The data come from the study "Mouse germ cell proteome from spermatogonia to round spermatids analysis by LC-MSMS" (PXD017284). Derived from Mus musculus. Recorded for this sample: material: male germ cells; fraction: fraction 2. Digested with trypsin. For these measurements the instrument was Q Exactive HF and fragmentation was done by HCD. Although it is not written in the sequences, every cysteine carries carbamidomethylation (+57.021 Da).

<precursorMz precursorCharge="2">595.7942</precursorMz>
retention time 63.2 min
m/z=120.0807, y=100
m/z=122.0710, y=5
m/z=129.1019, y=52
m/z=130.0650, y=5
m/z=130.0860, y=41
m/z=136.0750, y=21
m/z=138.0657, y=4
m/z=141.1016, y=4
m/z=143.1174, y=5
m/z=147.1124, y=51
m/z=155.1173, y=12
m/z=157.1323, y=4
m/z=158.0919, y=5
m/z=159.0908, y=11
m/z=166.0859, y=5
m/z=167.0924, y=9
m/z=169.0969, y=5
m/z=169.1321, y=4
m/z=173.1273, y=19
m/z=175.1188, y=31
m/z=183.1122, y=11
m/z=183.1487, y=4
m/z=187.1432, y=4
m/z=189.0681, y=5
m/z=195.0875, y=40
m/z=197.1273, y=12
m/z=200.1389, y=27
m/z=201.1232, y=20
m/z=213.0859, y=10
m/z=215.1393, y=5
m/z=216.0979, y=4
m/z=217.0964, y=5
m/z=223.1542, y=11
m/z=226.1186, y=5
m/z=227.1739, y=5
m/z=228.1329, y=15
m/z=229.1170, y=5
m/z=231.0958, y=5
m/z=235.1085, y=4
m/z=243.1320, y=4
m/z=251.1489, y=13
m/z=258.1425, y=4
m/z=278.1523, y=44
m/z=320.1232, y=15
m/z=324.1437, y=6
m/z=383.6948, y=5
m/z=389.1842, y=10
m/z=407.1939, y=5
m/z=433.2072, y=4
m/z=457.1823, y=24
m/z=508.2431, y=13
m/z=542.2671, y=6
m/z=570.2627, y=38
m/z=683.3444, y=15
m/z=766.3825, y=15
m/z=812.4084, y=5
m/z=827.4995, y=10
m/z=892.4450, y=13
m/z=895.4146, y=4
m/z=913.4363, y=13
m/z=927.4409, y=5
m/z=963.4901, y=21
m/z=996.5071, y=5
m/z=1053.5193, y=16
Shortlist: {"HGFDLLTEMK": "almost certain, 99%"}
PTMs: none | Molecular formula: C53H83N13O16S | Theoretical neutral mass: 1189.5801 Da | Bonds covered: 8 of 9 | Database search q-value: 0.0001 | Organism: Mus musculus | Precursor neutral mass: 1189.574 Da | Residues whose order the peaks leave open: F3-D4
Labelled peaks: 120.0807 [imm(F)]; 129.1019 [y1-H2O+]; 130.0860 [y1-NH3+]; 147.1124 [y1+]; 167.0924 [a2+]; 187.1432 [int(LT-CO)]; 195.0875 [b2+]; 197.1273 [int(LT-H2O)]; 201.1232 [int(DL-CO)]; 213.0859 [int(TE-H2O)]; 215.1393 [int(LT)]; 227.1739 [int(LL)]; 229.1170 [int(DL)]; 231.0958 [int(TE)]; 278.1523 [y2+]; 320.1232 [int(GFD)]; 324.1437 [b3-H2O+]; 383.6948 [b7-H2O++]; 389.1842 [y3-H2O+]; 407.1939 [y3+]; 433.2072 [int(GFDL)]; 457.1823 [b4+]; 508.2431 [y4+]; 542.2671 [a5+]; 570.2627 [b5+]; 683.3444 [b6+]; 766.3825 [b7-H2O+]; 895.4146 [b8-H2O+]; 913.4363 [b8+]; 996.5071 [y8+]; 1053.5193 [y9+]